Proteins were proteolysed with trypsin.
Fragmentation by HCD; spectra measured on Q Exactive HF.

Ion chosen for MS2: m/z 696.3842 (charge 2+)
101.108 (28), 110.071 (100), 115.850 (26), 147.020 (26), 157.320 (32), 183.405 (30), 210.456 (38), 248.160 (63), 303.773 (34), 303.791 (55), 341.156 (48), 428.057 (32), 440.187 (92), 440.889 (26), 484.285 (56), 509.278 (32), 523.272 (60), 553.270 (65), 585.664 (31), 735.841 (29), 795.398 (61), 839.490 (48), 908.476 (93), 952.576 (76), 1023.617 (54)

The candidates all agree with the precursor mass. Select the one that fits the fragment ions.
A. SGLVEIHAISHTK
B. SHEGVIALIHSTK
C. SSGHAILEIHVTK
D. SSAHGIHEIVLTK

The answer is C. b and y ions that find a matching peak: 1 for A, 1 for B, 10 for C and 5 for D.

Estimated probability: 99%
Annotated peaks: 101.11 (immonium K) | 110.07 (immonium H) | 248.16 (y2) | 440.19 (b5) | 484.29 (y4) | 523.27 (b10 2+) | 553.27 (b6) | 795.40 (b8) | 839.49 (y7) | 908.48 (b9) | 952.58 (y8) | 1023.62 (y9)